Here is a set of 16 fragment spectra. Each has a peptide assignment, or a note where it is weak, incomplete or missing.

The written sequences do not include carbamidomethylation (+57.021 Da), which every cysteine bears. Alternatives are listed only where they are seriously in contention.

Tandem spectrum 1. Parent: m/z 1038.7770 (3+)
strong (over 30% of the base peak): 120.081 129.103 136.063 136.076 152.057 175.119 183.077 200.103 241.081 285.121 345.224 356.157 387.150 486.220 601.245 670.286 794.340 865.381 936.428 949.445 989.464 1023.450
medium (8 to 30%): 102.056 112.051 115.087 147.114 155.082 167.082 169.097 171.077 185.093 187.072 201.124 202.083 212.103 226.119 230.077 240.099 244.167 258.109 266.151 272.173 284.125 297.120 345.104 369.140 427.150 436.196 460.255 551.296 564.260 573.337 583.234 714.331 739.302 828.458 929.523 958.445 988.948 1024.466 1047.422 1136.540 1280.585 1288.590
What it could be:
  SNT[+79.9663]APSTSAGPSSANGYGFGSLSAATEQTCR, very weak
  SNTAPSTS[+79.9663]AGPSSANGYGFGSLSAATEQTCR, very weak
  SNTAPS[+79.9663]TSAGPSSANGYGFGSLSAATEQTCR, very weak
  SNTAPST[+79.9663]SAGPSSANGYGFGSLSAATEQTCR, very weak
The peaks do not settle the modification site.
Marked peaks, taking the likeliest candidate: y1+ (175.119), y3+ (436.196), y4+ (564.260), y6+ (794.340), y7+ (865.381), y8+ (936.428), y9+ (1023.450), y10+ (1136.540), y12+ (1280.585), y13++ (714.331), y19++ (988.948), b2+ (202.083), b3-H3PO4+ (285.121), b4-H3PO4+ (356.157), int AGP (226.119), immonium E (102.056), immonium F (120.081), immonium Y (136.076)

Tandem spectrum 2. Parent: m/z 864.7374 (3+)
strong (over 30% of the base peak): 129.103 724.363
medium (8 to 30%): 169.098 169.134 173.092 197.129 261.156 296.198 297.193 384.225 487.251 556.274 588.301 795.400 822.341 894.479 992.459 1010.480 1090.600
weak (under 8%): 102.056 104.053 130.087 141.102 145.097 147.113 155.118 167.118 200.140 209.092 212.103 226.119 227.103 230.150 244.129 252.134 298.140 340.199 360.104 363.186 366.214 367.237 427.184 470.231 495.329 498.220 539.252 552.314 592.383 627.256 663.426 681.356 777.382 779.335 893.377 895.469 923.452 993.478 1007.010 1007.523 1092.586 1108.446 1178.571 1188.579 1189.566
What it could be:
  KTAT[+79.9663]PAEEAEPAKPVVAPAS[+79.9663]PENK, strong
Marked peaks: y1+ (147.113), y2+ (261.156), y4+ (487.251), y4++ (244.129), y7+ (822.341), y8+ (893.377), b2+ (230.150), b7+ (779.335), y1-H2O+ (129.103), y1-NH3+ (130.087), y5-H3PO4+ (556.274), y7-H3PO4+ (724.363), y8-H3PO4+ (795.400), y11-H3PO4+ (1090.600), y20-H3PO4++ (1007.010), b4-H3PO4+ (384.225), b6-H3PO4+ (552.314), b7-H3PO4+ (681.356), b10-H3PO4+ (1010.480), b12-H3PO4+ (1178.571), int PVV (296.198), int PAK (297.193), int PAE (298.140), int PVVA (367.237), int PAEE (427.184), int PAEEA (498.220), int PAKPVV (592.383), immonium E (102.056)

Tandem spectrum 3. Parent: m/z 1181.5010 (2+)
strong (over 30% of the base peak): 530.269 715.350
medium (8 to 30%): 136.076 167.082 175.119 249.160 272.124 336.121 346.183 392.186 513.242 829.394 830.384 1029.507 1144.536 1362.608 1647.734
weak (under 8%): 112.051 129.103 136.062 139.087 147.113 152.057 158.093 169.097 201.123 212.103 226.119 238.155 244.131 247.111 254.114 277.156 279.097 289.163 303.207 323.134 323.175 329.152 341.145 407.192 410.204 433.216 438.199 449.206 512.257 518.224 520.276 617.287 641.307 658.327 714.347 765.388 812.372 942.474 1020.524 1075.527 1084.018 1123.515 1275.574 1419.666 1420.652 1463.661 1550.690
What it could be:
  LYDGVS[+79.9663]PSTSMDSINGQPSGNR, very strong
Marked peaks: y1+ (175.119), y2+ (289.163), y3+ (346.183), y4+ (433.216), y5+ (530.269), y6+ (658.327), y7+ (715.350), y8+ (829.394), y9+ (942.474), y10+ (1029.507), y11+ (1144.536), y12+ (1275.574), y13+ (1362.608), y14+ (1463.661), y15+ (1550.690), y16+ (1647.734), b2+ (277.156), b3+ (392.186), b4+ (449.206), y1-NH3+ (158.093), y5-H2O+ (512.257), y5-NH3+ (513.242), y6-NH3+ (641.307), y8-NH3+ (812.372), b6-H3PO4+ (617.287), b7-H3PO4+ (714.347), a2+ (249.160), int SI (201.123), int QP (226.119), int DGV (272.124), int YD (279.097), int YDG (336.121), immonium Y (136.076)

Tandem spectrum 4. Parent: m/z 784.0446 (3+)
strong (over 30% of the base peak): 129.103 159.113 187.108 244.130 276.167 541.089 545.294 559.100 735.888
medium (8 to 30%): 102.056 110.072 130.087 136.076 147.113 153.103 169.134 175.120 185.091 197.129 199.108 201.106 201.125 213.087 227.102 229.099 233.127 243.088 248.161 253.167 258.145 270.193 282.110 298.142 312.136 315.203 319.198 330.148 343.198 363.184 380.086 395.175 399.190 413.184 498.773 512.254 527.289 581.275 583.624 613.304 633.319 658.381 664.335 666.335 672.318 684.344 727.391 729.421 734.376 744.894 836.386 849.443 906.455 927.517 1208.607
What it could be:
  SVGVPMTTVTAPDS[+79.9663]PTAIPEATK, strong
Marked peaks: y1+ (147.113), y2+ (248.161), y3+ (319.198), y5+ (545.294), y6+ (658.381), y7+ (729.421), y9+ (927.517), b2+ (187.108), b3+ (244.130), b4+ (343.198), y1-H2O+ (129.103), y1-NH3+ (130.087), y5-H2O+ (527.289), y10-H3PO4++ (498.773), y12-H3PO4+ (1208.607), a2+ (159.113), a4+ (315.203), int PEA (298.142), int PMT-H2O (312.136), int PMT (330.148), int PDS[+79.9663] (380.086), int PEAT (399.190), immonium E (102.056)

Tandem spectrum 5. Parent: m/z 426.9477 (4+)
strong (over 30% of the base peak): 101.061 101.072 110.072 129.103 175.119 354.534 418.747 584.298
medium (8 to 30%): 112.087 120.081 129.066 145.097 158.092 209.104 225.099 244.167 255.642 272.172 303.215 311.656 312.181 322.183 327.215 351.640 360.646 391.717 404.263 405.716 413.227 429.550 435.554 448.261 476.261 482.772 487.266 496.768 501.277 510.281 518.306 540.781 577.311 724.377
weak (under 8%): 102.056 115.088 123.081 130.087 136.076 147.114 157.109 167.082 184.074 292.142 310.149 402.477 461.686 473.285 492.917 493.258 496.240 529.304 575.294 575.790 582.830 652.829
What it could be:
  RSTAHS[+79.9663]MATTAPTHR, weak
  RS[+79.9663]TAHSMATTAPTHR, very weak
  RST[+79.9663]AHSMATTAPTHR, very weak
The peaks do not settle the modification site.
Marked peaks, taking the likeliest candidate: y1+ (175.119), y2+ (312.181), y3+ (413.227), y4+ (510.281), y4++ (255.642), b6++ (360.646), b8++ (461.686), y1-H2O+ (157.109), y1-NH3+ (158.092), y4-NH3+ (493.258), b6-H3PO4++ (311.656), b6-H2O++ (351.640), immonium H (110.072), immonium R-NH3 (112.087)

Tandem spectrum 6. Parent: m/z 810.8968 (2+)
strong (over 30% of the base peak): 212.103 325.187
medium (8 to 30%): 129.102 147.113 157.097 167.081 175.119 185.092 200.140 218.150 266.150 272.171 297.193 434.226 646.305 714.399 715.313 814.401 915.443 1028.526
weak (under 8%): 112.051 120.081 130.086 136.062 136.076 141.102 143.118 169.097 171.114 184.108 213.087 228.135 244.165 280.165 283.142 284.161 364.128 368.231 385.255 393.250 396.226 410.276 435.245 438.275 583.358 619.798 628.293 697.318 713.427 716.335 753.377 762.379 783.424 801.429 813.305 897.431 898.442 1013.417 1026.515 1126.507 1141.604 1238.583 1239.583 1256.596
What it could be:
  VAPNIITVS[+79.9663]PDSEAK, very strong
Marked peaks: y1+ (147.113), y2+ (218.150), y4+ (434.226), y6+ (646.305), y7+ (813.305), y9+ (1013.417), y10+ (1126.507), y11+ (1239.583), b2+ (171.114), y1-H2O+ (129.102), y1-NH3+ (130.086), y2-H2O+ (200.140), y6-H2O+ (628.293), y8-H3PO4+ (814.401), y9-H3PO4+ (915.443), y10-H3PO4+ (1028.526), y11-H3PO4+ (1141.604), b12-H2O+ (1256.596), a2+ (143.118), int APN (283.142), int PNI (325.187), int VS[+79.9663]P (364.128), int APNI (396.226), int PNII (438.275)

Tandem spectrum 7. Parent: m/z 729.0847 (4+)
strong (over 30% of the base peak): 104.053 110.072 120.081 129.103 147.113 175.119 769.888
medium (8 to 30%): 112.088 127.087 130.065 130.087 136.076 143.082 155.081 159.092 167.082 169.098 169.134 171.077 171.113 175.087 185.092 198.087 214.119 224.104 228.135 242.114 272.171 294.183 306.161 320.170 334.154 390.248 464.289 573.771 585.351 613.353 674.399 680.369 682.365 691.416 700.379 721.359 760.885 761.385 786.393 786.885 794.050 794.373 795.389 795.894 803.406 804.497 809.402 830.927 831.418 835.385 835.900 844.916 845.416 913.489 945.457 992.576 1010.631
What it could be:
  RYPPVSMNNSMPGGENGS[+79.9663]RPSLDSKR, weak
  RYPPVSMNNSMPGGENGSRPS[+79.9663]LDSKR, very weak
The peaks do not settle the modification site.
Marked peaks, taking the likeliest candidate: y1+ (175.119), y3+ (390.248), y4+++ (169.098), b2+ (320.170), b5+ (613.353), b6+ (700.379), b7+ (831.418), b8+ (945.457), b10++ (573.771), y14-H3PO4++ (721.359), y15-H3PO4++ (769.888), b6-H2O+ (682.365), a5+ (585.351), int PPV (294.183), immonium M (104.053), immonium R-NH3 (112.088), immonium Y (136.076)

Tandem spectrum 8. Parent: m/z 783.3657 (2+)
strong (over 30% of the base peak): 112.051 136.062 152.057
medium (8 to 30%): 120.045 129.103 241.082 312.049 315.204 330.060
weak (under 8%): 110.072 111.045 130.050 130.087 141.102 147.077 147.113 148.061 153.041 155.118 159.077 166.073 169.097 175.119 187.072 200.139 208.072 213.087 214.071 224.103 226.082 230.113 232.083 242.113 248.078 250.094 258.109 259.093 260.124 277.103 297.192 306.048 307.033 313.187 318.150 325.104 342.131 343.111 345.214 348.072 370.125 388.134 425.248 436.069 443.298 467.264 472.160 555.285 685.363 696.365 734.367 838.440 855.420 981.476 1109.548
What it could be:
  KASTVGS[+79.9663]PDEAQPAK, moderate
  KAST[+79.9663]VGSPDEAQPAK, very weak
  KAS[+79.9663]TVGSPDEAQPAK, very weak
The peaks do not settle the modification site.
Marked peaks, taking the likeliest candidate: y1+ (147.113), y3+ (315.204), y8+ (855.420), b2+ (200.139), y1-H2O+ (129.103), y1-NH3+ (130.087), y3-H2O+ (297.192), y4-H2O+ (425.248), y10-H3PO4+ (981.476), p-H3PO4++ (734.367)

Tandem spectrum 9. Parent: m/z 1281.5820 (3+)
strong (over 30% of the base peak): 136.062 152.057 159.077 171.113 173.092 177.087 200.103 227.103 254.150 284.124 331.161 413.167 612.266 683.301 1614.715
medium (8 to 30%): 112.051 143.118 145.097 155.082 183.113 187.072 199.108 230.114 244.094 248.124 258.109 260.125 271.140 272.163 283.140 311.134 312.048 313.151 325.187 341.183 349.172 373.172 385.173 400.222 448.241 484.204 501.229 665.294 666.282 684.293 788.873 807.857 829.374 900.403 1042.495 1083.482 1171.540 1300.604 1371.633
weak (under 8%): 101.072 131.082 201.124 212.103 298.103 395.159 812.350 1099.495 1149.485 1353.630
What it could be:
  VAIDSPDKTDEEANEPEGEAQAPTNGTTEQAGAAVTASA, strong
Marked peaks: y2+ (177.087), y3+ (248.124), y4+ (349.172), y5+ (448.241), b2+ (171.113), b11+ (1171.540), b13+ (1371.633), b15+ (1614.715), b15++ (807.857), y2-H2O+ (159.077), y3-H2O+ (230.114), y4-H2O+ (331.161), b13-H2O+ (1353.630), a2+ (143.118), int AGA (200.103), int AVT-H2O (254.150), int GEA (258.109), int GTT (260.125), int AQA (271.140), int AVT (272.163), int PEG (284.124), int PTN (313.151), int PDK (341.183), int EPEG (413.167), int PEGEA (484.204), int PEGEAQ (612.266), immonium Q (101.072)

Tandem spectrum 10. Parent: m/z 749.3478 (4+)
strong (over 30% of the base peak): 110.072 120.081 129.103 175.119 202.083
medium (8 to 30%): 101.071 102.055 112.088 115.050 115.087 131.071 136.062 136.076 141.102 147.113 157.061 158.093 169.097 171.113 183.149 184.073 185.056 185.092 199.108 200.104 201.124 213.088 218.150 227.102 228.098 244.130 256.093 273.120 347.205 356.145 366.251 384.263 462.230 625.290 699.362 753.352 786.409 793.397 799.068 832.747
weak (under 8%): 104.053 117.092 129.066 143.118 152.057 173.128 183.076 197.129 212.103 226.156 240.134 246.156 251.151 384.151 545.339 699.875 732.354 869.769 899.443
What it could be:
  SNAQTPSDLRGES[+79.9663]PSRHPTEAAVNGHAK, very weak
  SNAQT[+79.9663]PSDLRGESPSRHPTEAAVNGHAK, very weak
  SNAQTPS[+79.9663]DLRGESPSRHPTEAAVNGHAK, very weak
The peaks do not settle the modification site.
Marked peaks, taking the likeliest candidate: y1+ (147.113), y2+ (218.150), y15++ (786.409), b2+ (202.083), b3+ (273.120), y1-H2O+ (129.103), y2-NH3+ (201.124), b2-H2O+ (184.073), b2-NH3+ (185.056), b3-NH3+ (256.093), b4-NH3+ (384.151), immonium Q (101.071), immonium E (102.055), immonium H (110.072), immonium R-NH3 (112.088)

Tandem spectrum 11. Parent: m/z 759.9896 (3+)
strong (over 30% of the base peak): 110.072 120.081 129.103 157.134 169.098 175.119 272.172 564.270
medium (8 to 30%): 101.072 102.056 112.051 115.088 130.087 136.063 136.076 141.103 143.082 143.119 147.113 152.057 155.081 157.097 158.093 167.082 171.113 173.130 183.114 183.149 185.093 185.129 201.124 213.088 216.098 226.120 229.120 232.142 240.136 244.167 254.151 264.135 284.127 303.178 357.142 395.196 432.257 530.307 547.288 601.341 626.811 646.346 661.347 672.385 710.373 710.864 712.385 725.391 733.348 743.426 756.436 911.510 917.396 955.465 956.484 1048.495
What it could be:
  KVTVDIS[+79.9663]DDPIS[+79.9663]DGEDTVGR, moderate
  KVT[+79.9663]VDISDDPIS[+79.9663]DGEDTVGR, very weak
The peaks do not settle the modification site.
Marked peaks, taking the likeliest candidate: y1+ (175.119), y2+ (232.142), y4+ (432.257), y5+ (547.288), y7+ (733.348), y1-NH3+ (158.093), y9-H3PO4+ (917.396), y11-H3PO4++ (564.270), b9-H3PO4+ (955.465), immonium E (102.056)

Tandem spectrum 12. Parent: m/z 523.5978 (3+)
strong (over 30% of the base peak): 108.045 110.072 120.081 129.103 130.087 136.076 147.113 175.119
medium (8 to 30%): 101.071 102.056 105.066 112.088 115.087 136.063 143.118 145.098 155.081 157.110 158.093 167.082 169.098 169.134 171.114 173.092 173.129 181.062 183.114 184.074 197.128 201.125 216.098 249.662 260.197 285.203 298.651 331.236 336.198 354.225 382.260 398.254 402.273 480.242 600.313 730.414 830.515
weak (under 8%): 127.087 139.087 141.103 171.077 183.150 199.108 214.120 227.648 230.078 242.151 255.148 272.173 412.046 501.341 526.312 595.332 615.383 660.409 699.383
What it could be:
  RKS[+79.9663]TASQDNVAALK, weak
  RKSTAS[+79.9663]QDNVAALK, very weak
  RKST[+79.9663]ASQDNVAALK, very weak
The peaks do not settle the modification site.
Marked peaks, taking the likeliest candidate: y1+ (147.113), y2+ (260.197), y3+ (331.236), y4+ (402.273), y5+ (501.341), y6+ (615.383), y7+ (730.414), b2+ (285.203), y1-H2O+ (129.103), y1-NH3+ (130.087), b3-H3PO4+ (354.225), b5-H3PO4+ (526.312), immonium Q (101.071), immonium R-NH3 (112.088)

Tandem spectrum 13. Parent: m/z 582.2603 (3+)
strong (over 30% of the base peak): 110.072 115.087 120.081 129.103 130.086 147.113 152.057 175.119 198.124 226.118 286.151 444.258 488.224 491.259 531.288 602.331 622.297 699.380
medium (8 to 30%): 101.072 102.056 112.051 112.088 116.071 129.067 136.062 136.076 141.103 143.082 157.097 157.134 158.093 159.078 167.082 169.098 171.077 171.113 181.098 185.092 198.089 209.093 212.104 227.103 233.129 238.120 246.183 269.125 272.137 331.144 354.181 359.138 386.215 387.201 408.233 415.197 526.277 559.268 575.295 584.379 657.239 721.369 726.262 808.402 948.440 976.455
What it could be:
  RDS[+79.9663]FASSTNPASPTAR, very strong
Marked peaks: y1+ (175.119), y4+ (444.258), y5+ (531.288), y6+ (602.331), y7+ (699.380), b2+ (272.137), b5+ (657.239), y1-NH3+ (158.093), b4-H3PO4+ (488.224), b5-H3PO4+ (559.268), b6-H2O+ (726.262), immonium R-NH3 (112.088), immonium F (120.081)

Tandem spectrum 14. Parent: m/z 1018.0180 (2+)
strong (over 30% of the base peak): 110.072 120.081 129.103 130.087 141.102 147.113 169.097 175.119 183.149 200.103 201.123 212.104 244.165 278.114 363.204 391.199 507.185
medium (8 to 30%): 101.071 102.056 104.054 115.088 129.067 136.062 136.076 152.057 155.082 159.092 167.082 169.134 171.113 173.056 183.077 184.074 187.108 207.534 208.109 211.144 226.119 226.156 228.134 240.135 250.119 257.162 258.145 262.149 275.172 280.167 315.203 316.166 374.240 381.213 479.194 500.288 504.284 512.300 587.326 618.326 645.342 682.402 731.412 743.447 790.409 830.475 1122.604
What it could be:
  [+42.0106]-S[+79.9663]SPILNIATWSPAFLAPK, moderate
  [+42.0106]-SS[+79.9663]PILNIATWSPAFLAPK, very weak
The peaks do not settle the modification site.
Marked peaks, taking the likeliest candidate: y1+ (147.113), y2+ (244.165), y3+ (315.203), y7+ (743.447), y8+ (830.475), b4+ (507.185), y1-H2O+ (129.103), y1-NH3+ (130.087), y2-H2O+ (226.156), a4+ (479.194), immonium F (120.081), immonium W (159.092)

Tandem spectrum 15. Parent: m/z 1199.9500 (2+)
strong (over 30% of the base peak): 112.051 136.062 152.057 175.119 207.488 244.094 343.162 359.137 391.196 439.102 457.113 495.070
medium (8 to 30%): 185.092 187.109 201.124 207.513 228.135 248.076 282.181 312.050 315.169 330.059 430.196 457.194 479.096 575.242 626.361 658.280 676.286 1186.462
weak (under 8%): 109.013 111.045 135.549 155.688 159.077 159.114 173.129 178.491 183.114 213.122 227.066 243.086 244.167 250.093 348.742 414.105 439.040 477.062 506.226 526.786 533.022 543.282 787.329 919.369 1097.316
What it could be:
  ISVQDPSSNATS[+79.9663]DNETS[+79.9663]DSER, very weak
  ISVQDPSSNAT[+79.9663]SDNETS[+79.9663]DSER, very weak
  ISVQDPSSNATS[+79.9663]DNET[+79.9663]SDSER, very weak
  ISVQDPS[+79.9663]SNATSDNETS[+79.9663]DSER, very weak
The peaks do not settle the modification site.
Marked peaks, taking the likeliest candidate: y1+ (175.119), y3+ (391.196), y4+ (506.226), b2+ (201.124), b5+ (543.282), y5-H3PO4+ (575.242), y6-H3PO4+ (676.286), y8-H3PO4+ (919.369), b2-H2O+ (183.114), b3-H2O+ (282.181), a2+ (173.129)

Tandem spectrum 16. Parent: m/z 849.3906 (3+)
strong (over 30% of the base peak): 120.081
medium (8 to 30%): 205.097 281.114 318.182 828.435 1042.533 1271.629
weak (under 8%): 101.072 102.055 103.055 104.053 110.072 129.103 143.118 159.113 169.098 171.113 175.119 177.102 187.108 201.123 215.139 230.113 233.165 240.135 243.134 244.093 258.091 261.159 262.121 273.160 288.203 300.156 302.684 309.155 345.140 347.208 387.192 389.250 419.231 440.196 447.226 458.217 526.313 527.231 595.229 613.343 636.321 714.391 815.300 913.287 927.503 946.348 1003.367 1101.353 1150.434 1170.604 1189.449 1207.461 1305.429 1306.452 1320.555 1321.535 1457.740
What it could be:
  FGLES[+79.9663]SSLGMSVTQDVNTSHTLR, very weak
  FGLESS[+79.9663]SLGMSVTQDVNTSHTLR, very weak
  FGLESSS[+79.9663]LGMSVTQDVNTSHTLR, very weak
The peaks do not settle the modification site.
Marked peaks, taking the likeliest candidate: y1+ (175.119), y2+ (288.203), y3+ (389.250), y4+ (526.313), y5+ (613.343), y6+ (714.391), y7+ (828.435), y8+ (927.503), y9+ (1042.533), y10+ (1170.604), y11+ (1271.629), y11++ (636.321), y13+ (1457.740), b2+ (205.097), b3+ (318.182), b4+ (447.226), a2+ (177.102), a4+ (419.231), int GL-CO (143.118), int SV-CO (159.113), int SV-H2O (169.098), int GL (171.113), int SV (187.108), int SL (201.123), int TL (215.139), int TQ (230.113), int LE (243.134), int QD (244.093), int GLE (300.156), int TQD (345.140), immonium Q (101.072), immonium E (102.055), immonium M (104.053), immonium H (110.072), immonium F (120.081)

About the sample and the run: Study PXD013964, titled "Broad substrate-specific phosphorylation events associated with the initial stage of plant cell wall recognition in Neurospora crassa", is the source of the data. This one is from Neurospora crassa. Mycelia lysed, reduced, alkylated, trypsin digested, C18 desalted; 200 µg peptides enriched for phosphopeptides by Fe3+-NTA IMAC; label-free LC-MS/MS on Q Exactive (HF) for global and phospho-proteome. The digesting enzyme was trypsin.